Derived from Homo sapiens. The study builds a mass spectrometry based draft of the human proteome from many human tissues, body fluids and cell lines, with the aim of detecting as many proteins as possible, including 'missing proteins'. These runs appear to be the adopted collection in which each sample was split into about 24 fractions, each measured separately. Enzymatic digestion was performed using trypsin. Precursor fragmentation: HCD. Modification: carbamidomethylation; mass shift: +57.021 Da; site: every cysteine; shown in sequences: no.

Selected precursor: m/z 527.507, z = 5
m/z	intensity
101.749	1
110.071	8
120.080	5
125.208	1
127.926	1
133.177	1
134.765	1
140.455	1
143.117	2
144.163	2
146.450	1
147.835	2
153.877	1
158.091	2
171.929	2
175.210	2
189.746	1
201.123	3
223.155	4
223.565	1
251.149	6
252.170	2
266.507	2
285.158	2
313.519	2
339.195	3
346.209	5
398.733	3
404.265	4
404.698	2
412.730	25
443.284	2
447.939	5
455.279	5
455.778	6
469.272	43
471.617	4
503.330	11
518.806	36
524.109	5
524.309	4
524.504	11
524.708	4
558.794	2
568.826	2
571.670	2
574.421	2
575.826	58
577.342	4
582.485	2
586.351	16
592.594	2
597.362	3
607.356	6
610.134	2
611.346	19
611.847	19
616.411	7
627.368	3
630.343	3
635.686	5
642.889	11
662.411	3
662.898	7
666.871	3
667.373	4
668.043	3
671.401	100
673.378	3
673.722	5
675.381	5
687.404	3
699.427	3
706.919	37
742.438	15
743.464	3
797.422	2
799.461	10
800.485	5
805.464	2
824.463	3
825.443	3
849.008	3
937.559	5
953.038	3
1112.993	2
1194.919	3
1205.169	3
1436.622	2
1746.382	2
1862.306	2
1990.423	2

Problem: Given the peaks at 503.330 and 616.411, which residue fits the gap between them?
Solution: The separation is 113.081, consistent with leucine or isoleucine (L/I) at residue mass 113.084.

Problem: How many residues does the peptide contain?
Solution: 24 residues long.

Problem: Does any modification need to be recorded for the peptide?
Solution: No, there is none to report.

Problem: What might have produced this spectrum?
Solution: HLGRVNFLVNAAGINRDGLLVRTK
Chance of being right: 99%
Alternatives: -

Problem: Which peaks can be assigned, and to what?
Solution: {"H immonium": 110.071, "F immonium": 120.080, "a2": 223.155, "b2": 251.149, "y4^2+": 252.170, "int VNA": 285.158, "b6^2+": 339.195, "b9^3+": 346.209, "y3": 404.265, "b7^2+": 412.730, "y12^3+": 447.939, "b8^2+": 469.272, "y13^3+": 471.617, "y4": 503.330, "b9^2+": 518.806, "precursor-NH3^5+": 524.109, "precursor-NH3^5+ isotope": 524.309, "precursor-NH3^5+ 2nd isotope": 524.504, "precursor-NH3^5+ 3rd isotope": 524.708, "b10^2+": 575.826, "y10-H2O^2+": 577.342, "y10^2+": 586.351, "b11^2+": 611.346, "b11^2+ isotope": 611.847, "y5": 616.411, "b18^3+": 635.686, "y11^2+": 642.889, "y12-NH3^2+": 662.898, "b13-NH3^2+": 666.871, "b13-NH3^2+ isotope": 667.373, "y12^2+": 671.401, "b19^3+": 673.378, "b13^2+": 675.381, "y13^2+": 706.919, "y14^2+": 742.438, "y15^2+": 799.461, "b7": 824.463, "y16^2+": 849.008}